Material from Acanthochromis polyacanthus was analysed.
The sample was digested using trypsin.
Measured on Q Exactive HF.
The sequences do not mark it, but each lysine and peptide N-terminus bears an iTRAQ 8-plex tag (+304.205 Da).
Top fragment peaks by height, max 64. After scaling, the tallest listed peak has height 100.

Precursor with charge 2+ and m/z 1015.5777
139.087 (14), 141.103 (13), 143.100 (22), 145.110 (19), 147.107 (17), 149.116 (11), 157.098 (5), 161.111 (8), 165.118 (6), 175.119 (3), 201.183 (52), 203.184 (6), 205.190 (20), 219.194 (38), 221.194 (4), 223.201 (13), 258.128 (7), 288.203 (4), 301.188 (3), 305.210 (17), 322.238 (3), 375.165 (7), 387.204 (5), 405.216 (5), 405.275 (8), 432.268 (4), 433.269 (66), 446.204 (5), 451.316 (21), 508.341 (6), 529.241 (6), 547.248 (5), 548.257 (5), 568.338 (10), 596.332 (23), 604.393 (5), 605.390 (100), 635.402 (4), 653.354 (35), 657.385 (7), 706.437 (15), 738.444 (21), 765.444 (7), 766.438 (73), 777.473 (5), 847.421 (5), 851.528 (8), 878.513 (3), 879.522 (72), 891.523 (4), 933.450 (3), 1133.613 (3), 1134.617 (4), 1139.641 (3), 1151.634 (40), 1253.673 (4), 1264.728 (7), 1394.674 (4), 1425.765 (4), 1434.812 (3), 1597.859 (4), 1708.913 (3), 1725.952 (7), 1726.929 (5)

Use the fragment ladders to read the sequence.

For the precursor at m/z 1015.5777 in charge state 2+, the neutral mass is 2029.141 Da.

y fragments, read from the C-terminus, starting with one water and one proton (19.018):
y1 451.316: +432.298 = K(+304.21)
y2 508.341: +57.025 = G
y3 605.390: +97.049 = P
y4 706.437: +101.047 = T
y5 777.473: +71.036 = A
y6 891.523: +114.050 = N
y8 1151.634: +260.111 = a mass that would fit L/I + M(+15.99), or P + Y
y9 1264.728: +113.094 = L/I
Subtract the last y ion from the whole peptide (MH+): 765.42 = residues left unassigned

From a start of one proton (1.007), the b ions read from the N-terminal end:
b1 433.269: +432.262 = Q with the terminal +304.21
b2 596.332: +163.063 = Y
b3 653.354: +57.022 = G
b4 766.438: +113.084 = L/I
b5 879.522: +113.084 = L/I
b7 1139.641: +260.119 = a mass that would fit L/I + M(+15.99), or P + Y
b8 1253.673: +114.032 = N
b10 1425.765: +172.092 = a mass that would fit A + T
Whole peptide (MH+, less water) minus the last b ion: 586.37 = residues left unassigned

Result: QYGLL<260.119>NATPGK, incomplete where a mass is shown. Leu and Ile weigh the same, so both are written L.

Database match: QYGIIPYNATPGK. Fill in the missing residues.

- PY: calculated 260.116, observed 260.119
Total: 2029.146 Da calculated, 2029.141 Da from the precursor.

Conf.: 99%
Fragment ions:
451.316  y1
508.341  y2
605.390  y3
706.437  y4
777.473  y5
891.523  y6
1151.634  y8
1264.728  y9
1434.812  y11
433.269  b1
596.332  b2
653.354  b3
766.438  b4
879.522  b5
1139.641  b7
1253.673  b8
1425.765  b10
1133.613  y8-18
1134.617  y8-17
405.275  a1
568.338  a2
738.444  a4
851.528  a5
375.165  PYN internal
446.204  PYNA internal
547.248  PYNAT internal
305.210  cleaved tag